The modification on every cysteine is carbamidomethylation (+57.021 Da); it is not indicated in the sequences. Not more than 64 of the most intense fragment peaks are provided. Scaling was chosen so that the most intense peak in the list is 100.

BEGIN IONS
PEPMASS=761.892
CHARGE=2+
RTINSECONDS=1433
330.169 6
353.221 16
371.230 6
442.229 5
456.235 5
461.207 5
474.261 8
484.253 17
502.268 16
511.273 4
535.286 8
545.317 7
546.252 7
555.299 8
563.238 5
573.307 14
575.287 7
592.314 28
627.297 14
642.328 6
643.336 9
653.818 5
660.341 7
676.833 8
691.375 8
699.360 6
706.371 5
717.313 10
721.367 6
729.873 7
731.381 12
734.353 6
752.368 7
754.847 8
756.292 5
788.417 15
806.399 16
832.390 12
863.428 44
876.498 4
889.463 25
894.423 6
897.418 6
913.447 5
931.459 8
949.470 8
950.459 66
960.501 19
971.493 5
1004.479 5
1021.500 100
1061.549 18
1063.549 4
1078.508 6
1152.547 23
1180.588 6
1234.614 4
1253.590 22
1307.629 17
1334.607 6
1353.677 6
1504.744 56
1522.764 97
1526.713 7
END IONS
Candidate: GIVTMASGDVGPQYK
ID confidence: strong
Modifications: none
Formula: C66H107N17O22S
Monoisotopic mass: 1521.7497 Da
Explained intensity: 63%
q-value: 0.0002
Order not shown by the fragments: G1-I2, P12-K15
Annotation:
  353.221 b4-H2O+
  371.230 b4+
  484.253 b5-H2O+
  502.268 b5+
  535.286 y4+
  545.317 a6+
  555.299 b6-H2O+
  573.307 b6+
  575.287 y5-NH3+
  592.314 y5+
  627.297 y12++
  642.328 b7-H2O+
  660.341 b7+
  676.833 y13++
  691.375 y6+
  699.360 b8-H2O+
  806.399 y7+
  832.390 b9+
  863.428 y8+
  913.447 b10-H2O+
  931.459 b10+
  950.459 y9+
  1004.479 y10-NH3+
  1021.500 y10+
  1152.547 y11+
  1253.590 y12+
  1522.764 prec+

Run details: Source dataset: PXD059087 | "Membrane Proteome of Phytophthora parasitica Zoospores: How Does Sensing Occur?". Sample source (organism): Phytophthora nicotianae. Cleavage enzyme: trypsin. MS used: timsTOF Pro.